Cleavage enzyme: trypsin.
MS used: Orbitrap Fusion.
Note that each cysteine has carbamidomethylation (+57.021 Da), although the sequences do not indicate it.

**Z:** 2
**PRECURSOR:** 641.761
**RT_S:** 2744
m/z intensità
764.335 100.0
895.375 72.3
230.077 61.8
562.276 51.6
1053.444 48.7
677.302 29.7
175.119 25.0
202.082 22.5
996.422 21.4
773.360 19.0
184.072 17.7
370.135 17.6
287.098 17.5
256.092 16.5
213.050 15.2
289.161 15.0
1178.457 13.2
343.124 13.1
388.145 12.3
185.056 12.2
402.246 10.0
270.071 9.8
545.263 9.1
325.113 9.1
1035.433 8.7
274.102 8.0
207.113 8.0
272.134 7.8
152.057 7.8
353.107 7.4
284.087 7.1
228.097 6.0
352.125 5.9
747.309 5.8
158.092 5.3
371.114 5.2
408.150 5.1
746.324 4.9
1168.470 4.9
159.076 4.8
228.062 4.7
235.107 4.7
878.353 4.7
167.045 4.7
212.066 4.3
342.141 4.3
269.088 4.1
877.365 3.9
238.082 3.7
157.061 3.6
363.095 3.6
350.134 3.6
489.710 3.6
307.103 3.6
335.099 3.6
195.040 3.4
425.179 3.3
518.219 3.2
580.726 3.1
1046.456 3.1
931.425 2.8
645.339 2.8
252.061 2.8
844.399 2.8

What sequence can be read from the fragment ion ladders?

Neutral mass 1281.507 Da (precursor m/z 641.761, 2+).

Starting from water plus a proton (19.018), the y series reads from the C-terminus:
y1 175.119: +156.101 = R
y2 289.161: +114.042 = N
y3 402.246: +113.085 = L/I
y4 562.276: +160.030 = C(+57.02)
y5 677.302: +115.026 = D
y6 764.335: +87.033 = S
y7 895.375: +131.040 = M
y8 996.422: +101.047 = T
y9 1053.444: +57.022 = G
y10 1168.470: +115.026 = D
Remaining mass between the last y ion and MH+: 114.04 = N

b fragments, read from the N-terminus, starting with one proton (1.007):
b2 230.077: +229.070 = a gap, perhaps D + N
b3 287.098: +57.021 = G
b4 388.145: +101.047 = T

The match is the peptide NDGTMSDCLNR. Its calculated mass is 1281.508 Da. The ladders do not distinguish L from I.

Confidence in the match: high
Ions assigned:
| m/z | ion |
|---|---|
| 764.335 | y6 |
| 895.375 | y7 |
| 230.077 | b2 |
| 562.276 | y4 |
| 1053.444 | y9 |
| 677.302 | y5 |
| 175.119 | y1 |
| 202.082 | a2 |
| 996.422 | y8 |
| 370.135 | b4-H2O |
| 287.098 | b3 |
| 256.092 | DGT-H2O internal |
| 213.050 | b2-NH3 |
| 289.161 | y2 |
| 388.145 | b4 |
| 402.246 | y3 |
| 270.071 | b3-NH3 |
| 1035.433 | y9-H2O |
| 274.102 | DGT internal |
| 272.134 | y2-NH3 |
| 747.309 | y6-NH3 |
| 158.092 | y1-NH3 |
| 746.324 | y6-H2O |
| 1168.470 | y10 |
| 159.076 | GT internal |
| 878.353 | y7-NH3 |
| 212.066 | b2-H2O |
| 269.088 | b3-H2O |
| 877.365 | y7-H2O |
| 363.095 | SDC internal |
| 489.710 | y8-H2O²⁺ |
| 518.219 | y9-H2O²⁺ |
Probably mixed in: YADSAPMPASDR, charge 2, m/z 640.78; its peaks: b2 235.107, b3 350.134, y7 773.360, y8 844.399, y9 931.425, y10 1046.456